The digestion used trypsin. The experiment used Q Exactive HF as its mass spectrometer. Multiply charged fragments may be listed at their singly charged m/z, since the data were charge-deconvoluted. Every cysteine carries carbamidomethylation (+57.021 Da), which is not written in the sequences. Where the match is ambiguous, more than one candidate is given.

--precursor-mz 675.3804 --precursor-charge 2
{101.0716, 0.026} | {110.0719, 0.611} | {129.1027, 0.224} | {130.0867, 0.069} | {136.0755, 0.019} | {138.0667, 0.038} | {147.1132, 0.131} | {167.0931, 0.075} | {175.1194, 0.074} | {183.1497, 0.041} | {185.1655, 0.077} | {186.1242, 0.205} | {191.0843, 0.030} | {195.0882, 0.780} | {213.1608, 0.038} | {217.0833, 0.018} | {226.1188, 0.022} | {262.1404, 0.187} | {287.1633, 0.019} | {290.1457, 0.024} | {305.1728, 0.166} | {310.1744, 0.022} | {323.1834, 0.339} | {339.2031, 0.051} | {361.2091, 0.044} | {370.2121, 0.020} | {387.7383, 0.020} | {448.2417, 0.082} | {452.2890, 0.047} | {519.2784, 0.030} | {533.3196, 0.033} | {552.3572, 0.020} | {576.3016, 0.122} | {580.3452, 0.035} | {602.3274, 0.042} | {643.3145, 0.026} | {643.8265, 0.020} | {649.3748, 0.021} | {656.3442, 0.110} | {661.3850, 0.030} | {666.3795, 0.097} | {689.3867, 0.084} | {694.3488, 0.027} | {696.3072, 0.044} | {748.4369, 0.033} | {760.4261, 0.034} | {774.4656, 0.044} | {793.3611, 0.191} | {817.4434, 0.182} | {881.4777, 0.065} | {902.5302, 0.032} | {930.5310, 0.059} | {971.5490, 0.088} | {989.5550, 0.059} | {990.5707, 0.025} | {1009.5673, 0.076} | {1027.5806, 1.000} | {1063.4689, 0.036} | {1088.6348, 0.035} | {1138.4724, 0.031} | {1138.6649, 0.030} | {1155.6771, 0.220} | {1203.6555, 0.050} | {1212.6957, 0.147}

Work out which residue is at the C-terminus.
K = lysine.

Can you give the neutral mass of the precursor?
Neutral mass = 2 × (m/z − 1.00728) = 1348.746 Da.

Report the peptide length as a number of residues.
14 amino acid residues.

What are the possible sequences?
HGKPIGALGASVDK - 0.99

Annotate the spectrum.
m/z 110.0719: Imm-H
m/z 129.1027: y1-H2O
m/z 130.0867: y1-NH3
m/z 147.1132: y1
m/z 167.0931: a2
m/z 186.1242: int(GK)
m/z 195.0882: b2
m/z 262.1404: y2
m/z 305.1728: b3-H2O
m/z 323.1834: b3
m/z 339.2031: int(PIGA)
m/z 361.2091: y3
m/z 387.7383: b8²⁺
m/z 448.2417: y4
m/z 452.2890: int(PIGAL)
m/z 519.2784: y5
m/z 533.3196: b5
m/z 576.3016: y6
m/z 602.3274: b13²⁺
m/z 661.3850: b7
m/z 666.3795: precursor-H2O²⁺
m/z 689.3867: y7
m/z 760.4261: y8
m/z 774.4656: b8
m/z 817.4434: y9
m/z 902.5302: b10
m/z 930.5310: y10
m/z 971.5490: b11-H2O
m/z 989.5550: b11
m/z 1009.5673: y11-H2O
m/z 1027.5806: y11
m/z 1088.6348: b12
m/z 1155.6771: y12
m/z 1203.6555: b13
m/z 1212.6957: y13

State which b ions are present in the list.
b2, b3, b5, b7, b8, b10, b11, b12 and b13.

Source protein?
Catalase (katE, A0ABY3ZCM1), residues 627 to 640.

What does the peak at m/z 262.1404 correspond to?
The ion y2 gives the peak at m/z 262.1404; it corresponds to the last 2 residues (DK), charge 1+.